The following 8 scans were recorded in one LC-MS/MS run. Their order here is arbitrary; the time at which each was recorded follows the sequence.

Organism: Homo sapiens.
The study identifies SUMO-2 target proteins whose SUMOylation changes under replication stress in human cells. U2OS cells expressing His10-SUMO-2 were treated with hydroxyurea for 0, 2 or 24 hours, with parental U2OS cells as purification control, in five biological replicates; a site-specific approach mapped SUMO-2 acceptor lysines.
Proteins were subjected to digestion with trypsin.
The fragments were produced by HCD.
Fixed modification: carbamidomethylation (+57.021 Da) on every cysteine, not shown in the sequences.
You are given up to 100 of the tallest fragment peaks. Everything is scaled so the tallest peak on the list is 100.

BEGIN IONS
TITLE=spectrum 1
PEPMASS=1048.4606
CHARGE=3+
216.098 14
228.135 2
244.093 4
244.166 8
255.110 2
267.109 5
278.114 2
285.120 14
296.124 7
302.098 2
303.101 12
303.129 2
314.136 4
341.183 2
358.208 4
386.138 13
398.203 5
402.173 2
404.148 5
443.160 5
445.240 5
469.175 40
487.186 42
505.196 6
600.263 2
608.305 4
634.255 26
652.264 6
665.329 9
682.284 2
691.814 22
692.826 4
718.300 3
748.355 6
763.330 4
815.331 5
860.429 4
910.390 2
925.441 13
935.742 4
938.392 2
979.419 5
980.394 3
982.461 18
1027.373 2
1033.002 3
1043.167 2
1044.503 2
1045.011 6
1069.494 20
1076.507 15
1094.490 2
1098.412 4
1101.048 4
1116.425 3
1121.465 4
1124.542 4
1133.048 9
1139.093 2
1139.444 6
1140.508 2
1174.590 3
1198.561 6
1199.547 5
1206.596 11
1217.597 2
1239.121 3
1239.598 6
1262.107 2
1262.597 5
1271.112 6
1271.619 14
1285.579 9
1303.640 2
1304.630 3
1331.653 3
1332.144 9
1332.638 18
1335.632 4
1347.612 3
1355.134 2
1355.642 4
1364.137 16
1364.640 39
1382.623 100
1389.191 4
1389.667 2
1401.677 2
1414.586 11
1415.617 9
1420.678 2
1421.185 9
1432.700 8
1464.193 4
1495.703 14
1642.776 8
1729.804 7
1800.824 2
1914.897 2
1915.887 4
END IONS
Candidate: (ac)-METTFYDDALNASFLPSESGPYGYSNPK (highly likely, 90%)
Fragment annotation: 228.135 = LN internal, 244.166 = y(2), 296.124 = PSE-H2O internal, 302.098 = DDA internal, 303.101 = b(2), 314.136 = PSE internal, 341.183 = y(3)-NH3, 358.208 = y(3), 386.138 = b(3)-H2O, 404.148 = b(3), 445.240 = y(4), 487.186 = b(4)-H2O, 505.196 = b(4), 608.305 = y(5), 634.255 = b(5)-H2O, 652.264 = b(5), 665.329 = y(6), 682.284 = PYGYSN internal, 691.814 = y(13)^2+, 748.355 = y(14)^2+, 815.331 = b(6), 925.441 = y(8), 982.461 = y(9), 1027.373 = b(8)-H2O, 1069.494 = y(10), 1098.412 = b(9)-H2O, 1116.425 = b(9), 1285.579 = y(12), 1382.623 = y(13), 1414.586 = b(12), 1495.703 = y(14), 1642.776 = y(15), 1729.804 = y(16), 1800.824 = y(17), 1914.897 = y(18), 1915.887 = y(18) isotope
Elution time: 97.2 minutes

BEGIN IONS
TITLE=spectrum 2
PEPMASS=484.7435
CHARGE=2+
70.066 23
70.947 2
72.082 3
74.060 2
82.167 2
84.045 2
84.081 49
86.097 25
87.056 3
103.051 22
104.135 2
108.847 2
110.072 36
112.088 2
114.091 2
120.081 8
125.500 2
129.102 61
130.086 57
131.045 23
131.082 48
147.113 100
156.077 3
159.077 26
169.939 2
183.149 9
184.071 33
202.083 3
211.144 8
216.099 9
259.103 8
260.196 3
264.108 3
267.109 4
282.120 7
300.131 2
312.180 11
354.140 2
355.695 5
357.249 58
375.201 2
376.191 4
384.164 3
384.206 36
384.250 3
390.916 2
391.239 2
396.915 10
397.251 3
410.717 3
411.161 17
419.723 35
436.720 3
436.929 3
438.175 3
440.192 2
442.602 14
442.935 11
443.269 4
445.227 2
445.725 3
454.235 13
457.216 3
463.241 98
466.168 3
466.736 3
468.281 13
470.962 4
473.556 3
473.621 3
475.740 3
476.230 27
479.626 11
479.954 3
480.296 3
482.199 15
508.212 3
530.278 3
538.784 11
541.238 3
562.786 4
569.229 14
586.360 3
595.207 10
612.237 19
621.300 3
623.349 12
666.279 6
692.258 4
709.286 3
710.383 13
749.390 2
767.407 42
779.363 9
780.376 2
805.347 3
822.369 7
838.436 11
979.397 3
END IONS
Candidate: (carb)-SAGSHEPIK (almost certain, 99%)
Fragment annotation: 70.066 = immonium P, 84.045 = immonium E-H2O, 84.081 = immonium K-NH3, 86.097 = immonium L/I, 103.051 = a(1), 110.072 = immonium H, 129.102 = y(1)-H2O, 130.086 = y(1)-NH3, 131.045 = b(1), 147.113 = y(1), 183.149 = PI-CO internal, 184.071 = b(2)-H2O, 202.083 = b(2), 211.144 = PI internal, 216.099 = AGS internal, 259.103 = b(3), 260.196 = y(2), 264.108 = GSH-H2O internal, 267.109 = HE internal, 282.120 = GSH internal, 312.180 = y(5)^2+, 354.140 = SHE internal, 355.695 = y(6)^2+, 357.249 = y(3), 375.201 = y(7)-H2O^2+, 384.206 = y(7)^2+, 410.717 = y(8)-H2O^2+, 411.161 = GSHE internal, 419.723 = y(8)^2+, 468.281 = y(4)-H2O, 475.740 = precursor-H2O^2+, 476.230 = precursor-NH3^2+, 612.237 = b(6), 623.349 = y(5), 709.286 = b(7), 710.383 = y(6), 749.390 = y(7)-H2O, 767.407 = y(7), 822.369 = b(8), 838.436 = y(8)
Elution time: 14.1 minutes

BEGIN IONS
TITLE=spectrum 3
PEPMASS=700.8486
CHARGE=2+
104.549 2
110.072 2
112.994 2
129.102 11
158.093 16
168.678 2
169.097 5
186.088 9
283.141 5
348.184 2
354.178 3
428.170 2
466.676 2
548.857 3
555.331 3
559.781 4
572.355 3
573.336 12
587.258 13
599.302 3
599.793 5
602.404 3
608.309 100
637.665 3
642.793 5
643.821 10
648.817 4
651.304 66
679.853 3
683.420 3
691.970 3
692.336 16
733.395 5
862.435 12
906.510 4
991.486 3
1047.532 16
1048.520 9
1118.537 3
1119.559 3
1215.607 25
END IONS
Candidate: NAPAGQETQRGGSK (almost certain, 99%)
Fragment annotation: 129.102 = y(1)-H2O, 158.093 = a(2), 169.097 = AP internal, 186.088 = b(2), 283.141 = b(3), 348.184 = y(4), 354.178 = b(4), 559.781 = y(11)^2+, 599.302 = y(12)-H2O^2+, 599.793 = y(12)-NH3^2+, 608.309 = y(12)^2+, 643.821 = y(13)^2+, 692.336 = precursor-NH3^2+, 733.395 = y(7), 862.435 = y(8), 1047.532 = y(10), 1118.537 = y(11), 1215.607 = y(12)
Elution time: 6.5 minutes

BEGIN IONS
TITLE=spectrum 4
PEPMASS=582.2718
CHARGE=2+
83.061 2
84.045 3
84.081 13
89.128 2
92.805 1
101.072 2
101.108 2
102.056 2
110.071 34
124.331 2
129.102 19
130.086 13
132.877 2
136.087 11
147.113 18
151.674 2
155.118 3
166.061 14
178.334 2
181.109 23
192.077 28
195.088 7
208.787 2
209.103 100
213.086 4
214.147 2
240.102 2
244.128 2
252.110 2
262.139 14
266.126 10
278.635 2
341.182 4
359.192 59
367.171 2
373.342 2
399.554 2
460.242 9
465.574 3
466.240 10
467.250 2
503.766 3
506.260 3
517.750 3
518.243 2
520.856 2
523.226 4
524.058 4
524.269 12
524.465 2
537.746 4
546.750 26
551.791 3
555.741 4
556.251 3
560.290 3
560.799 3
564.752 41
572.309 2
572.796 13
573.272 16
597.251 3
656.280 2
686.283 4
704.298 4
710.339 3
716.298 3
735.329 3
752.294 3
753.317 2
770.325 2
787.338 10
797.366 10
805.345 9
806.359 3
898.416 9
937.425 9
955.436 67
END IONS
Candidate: AHGTSSYTPDK (almost certain, 99%)
Fragment annotation: 84.081 = immonium K-NH3, 101.108 = immonium K, 110.071 = immonium H, 129.102 = y(1)-H2O, 130.086 = y(1)-NH3, 147.113 = y(1), 181.109 = a(2), 195.088 = HG internal, 209.103 = b(2), 213.086 = PD internal, 244.128 = y(2)-H2O, 262.139 = y(2), 266.126 = b(3), 341.182 = y(3)-H2O, 359.192 = y(3), 367.171 = b(4), 460.242 = y(4), 523.226 = b(6)-H2O, 537.746 = y(10)-H2O^2+, 546.750 = y(10)^2+, 686.283 = b(7)-H2O, 704.298 = b(7), 710.339 = y(6), 787.338 = b(8)-H2O, 797.366 = y(7), 805.345 = b(8), 898.416 = y(8), 937.425 = y(9)-H2O, 955.436 = y(9)
Elution time: 10.2 minutes

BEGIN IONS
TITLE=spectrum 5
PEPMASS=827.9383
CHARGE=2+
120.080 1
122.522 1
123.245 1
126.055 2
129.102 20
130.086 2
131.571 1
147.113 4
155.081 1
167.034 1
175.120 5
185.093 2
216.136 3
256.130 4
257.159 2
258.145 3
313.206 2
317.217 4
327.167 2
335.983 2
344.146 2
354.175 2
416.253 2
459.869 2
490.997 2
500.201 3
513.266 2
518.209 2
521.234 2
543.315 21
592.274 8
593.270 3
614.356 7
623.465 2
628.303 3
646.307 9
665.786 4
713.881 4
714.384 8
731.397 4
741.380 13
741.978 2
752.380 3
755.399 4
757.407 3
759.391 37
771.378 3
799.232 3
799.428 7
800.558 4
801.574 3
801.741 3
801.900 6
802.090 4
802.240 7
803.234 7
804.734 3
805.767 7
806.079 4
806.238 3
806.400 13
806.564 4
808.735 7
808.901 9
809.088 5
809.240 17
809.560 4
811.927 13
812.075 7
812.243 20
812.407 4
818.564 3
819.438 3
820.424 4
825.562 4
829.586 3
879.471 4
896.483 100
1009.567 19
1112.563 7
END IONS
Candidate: LDDSSKLPGQAPEGLK (almost certain, 99%)
Fragment annotation: 129.102 = y(1)-H2O, 130.086 = y(1)-NH3, 147.113 = y(1), 155.081 = PG internal, 216.136 = SK internal, 317.217 = y(3), 344.146 = b(3), 416.253 = SSKL internal, 500.201 = b(5)-H2O, 518.209 = b(5), 543.315 = y(5), 614.356 = y(6), 628.303 = b(6)-H2O, 646.307 = b(6), 713.881 = y(14)^2+, 731.397 = a(7), 741.380 = b(7)-H2O, 759.391 = b(7), 799.428 = y(8), 879.471 = y(9)-NH3, 896.483 = y(9), 1009.567 = y(10), 1112.563 = b(11)
Elution time: 40.0 minutes

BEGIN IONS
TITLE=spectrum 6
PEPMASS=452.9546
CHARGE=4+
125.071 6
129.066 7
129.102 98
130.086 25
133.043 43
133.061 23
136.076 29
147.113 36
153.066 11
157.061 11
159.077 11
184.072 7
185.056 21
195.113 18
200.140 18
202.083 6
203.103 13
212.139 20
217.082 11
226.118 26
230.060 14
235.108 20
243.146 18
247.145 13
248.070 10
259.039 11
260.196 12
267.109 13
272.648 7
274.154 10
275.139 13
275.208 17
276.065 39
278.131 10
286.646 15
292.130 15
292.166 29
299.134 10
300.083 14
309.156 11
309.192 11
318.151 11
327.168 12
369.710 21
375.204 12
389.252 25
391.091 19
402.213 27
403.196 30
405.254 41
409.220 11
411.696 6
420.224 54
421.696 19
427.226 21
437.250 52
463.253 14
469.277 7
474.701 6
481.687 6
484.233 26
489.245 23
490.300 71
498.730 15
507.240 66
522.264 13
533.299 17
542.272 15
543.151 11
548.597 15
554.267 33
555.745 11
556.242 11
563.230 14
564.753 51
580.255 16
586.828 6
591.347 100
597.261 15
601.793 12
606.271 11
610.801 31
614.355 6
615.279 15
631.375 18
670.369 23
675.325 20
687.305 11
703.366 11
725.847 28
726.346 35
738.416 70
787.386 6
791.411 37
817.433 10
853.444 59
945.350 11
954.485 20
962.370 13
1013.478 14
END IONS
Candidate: KYQCTDCDFTTNKK (almost certain, 99%)
Fragment annotation: 129.102 = y(1)-H2O, 130.086 = y(1)-NH3, 133.043 = immonium C(cam), 136.076 = immonium Y, 147.113 = y(1), 203.103 = TT internal, 217.082 = TD internal, 243.146 = NK internal, 248.070 = DC-CO internal, 274.154 = b(2)-H2O, 275.139 = b(2)-NH3, 275.208 = y(2), 276.065 = DC internal, 292.130 = YQ internal, 292.166 = b(2), 369.710 = y(6)^2+, 389.252 = y(3), 391.091 = DCD internal, 402.213 = b(3)-H2O, 403.196 = b(3)-NH3, 420.224 = b(3), 427.226 = y(7)^2+, 490.300 = y(4), 498.730 = y(8)-NH3^2+, 507.240 = y(8)^2+, 555.745 = y(9)-H2O^2+, 556.242 = y(9)-NH3^2+, 563.230 = b(4)-NH3, 564.753 = y(9)^2+, 580.255 = b(4), 591.347 = y(5), 606.271 = y(10)-H2O^2+, 615.279 = y(10)^2+, 738.416 = y(6), 853.444 = y(7), 1013.478 = y(8)
Elution time: 21.0 minutes

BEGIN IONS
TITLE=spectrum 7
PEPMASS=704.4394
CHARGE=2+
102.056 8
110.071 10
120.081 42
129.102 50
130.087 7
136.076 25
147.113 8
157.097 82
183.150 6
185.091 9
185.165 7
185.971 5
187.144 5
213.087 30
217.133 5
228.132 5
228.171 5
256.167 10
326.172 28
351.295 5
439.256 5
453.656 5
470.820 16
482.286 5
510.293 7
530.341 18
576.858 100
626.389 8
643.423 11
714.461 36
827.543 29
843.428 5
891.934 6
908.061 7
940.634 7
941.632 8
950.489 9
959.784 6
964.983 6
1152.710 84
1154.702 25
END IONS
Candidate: (carb)-LVPDLLAIVQRK (almost certain, 99%)
Fragment annotation: 129.102 = a(1), 130.087 = y(1)-NH3, 147.113 = y(1), 157.097 = b(1), 185.091 = PD-CO internal, 213.087 = PD internal, 228.132 = VQ internal, 228.171 = a(2), 256.167 = b(2), 326.172 = PDL internal, 439.256 = PDLL internal, 470.820 = y(8)^2+, 510.293 = PDLLA internal, 530.341 = y(4), 576.858 = y(10)^2+, 626.389 = y(11)^2+, 643.423 = y(5), 714.461 = y(6), 827.543 = y(7), 940.634 = y(8), 941.632 = y(8) isotope, 1152.710 = y(10)
Elution time: 101.0 minutes

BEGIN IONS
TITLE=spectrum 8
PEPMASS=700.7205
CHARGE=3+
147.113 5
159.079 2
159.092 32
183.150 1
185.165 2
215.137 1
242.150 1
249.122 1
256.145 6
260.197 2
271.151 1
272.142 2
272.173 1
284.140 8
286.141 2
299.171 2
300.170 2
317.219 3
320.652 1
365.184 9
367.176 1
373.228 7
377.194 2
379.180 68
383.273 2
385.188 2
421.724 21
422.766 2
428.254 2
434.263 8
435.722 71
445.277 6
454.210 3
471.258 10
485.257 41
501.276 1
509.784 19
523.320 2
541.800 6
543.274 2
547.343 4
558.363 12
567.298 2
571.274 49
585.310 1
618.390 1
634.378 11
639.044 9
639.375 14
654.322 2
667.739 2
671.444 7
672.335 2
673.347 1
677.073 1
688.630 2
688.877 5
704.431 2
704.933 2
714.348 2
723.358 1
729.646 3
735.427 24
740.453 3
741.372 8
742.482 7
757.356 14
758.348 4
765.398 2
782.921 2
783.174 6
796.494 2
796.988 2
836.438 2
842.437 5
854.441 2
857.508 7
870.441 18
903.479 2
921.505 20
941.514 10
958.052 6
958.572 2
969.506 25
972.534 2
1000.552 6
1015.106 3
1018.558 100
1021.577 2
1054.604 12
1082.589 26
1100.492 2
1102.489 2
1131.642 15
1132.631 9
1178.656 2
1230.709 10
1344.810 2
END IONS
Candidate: (carb)-ARYHWLVLPWTSISSLK (almost certain, 99%)
Fragment annotation: 147.113 = y(1), 159.092 = immonium W, 256.145 = PW-CO internal, 260.197 = y(2), 271.151 = b(2), 284.140 = PW internal, 286.141 = b(4)^2+, 300.170 = WL internal, 367.176 = PWT-H2O internal, 379.180 = b(5)^2+, 385.188 = PWT internal, 434.263 = y(4), 435.722 = b(6)^2+, 485.257 = b(7)^2+, 509.784 = y(9)^2+, 541.800 = b(8)^2+, 547.343 = y(5), 571.274 = b(4), 634.378 = y(6), 672.335 = PWTSIS internal, 735.427 = y(7), 757.356 = b(5), 870.441 = b(6), 921.505 = y(8), 941.514 = a(7), 969.506 = b(7), 1000.552 = y(9)-H2O, 1018.558 = y(9), 1082.589 = b(8), 1131.642 = y(10), 1230.709 = y(11)
Elution time: 88.3 minutes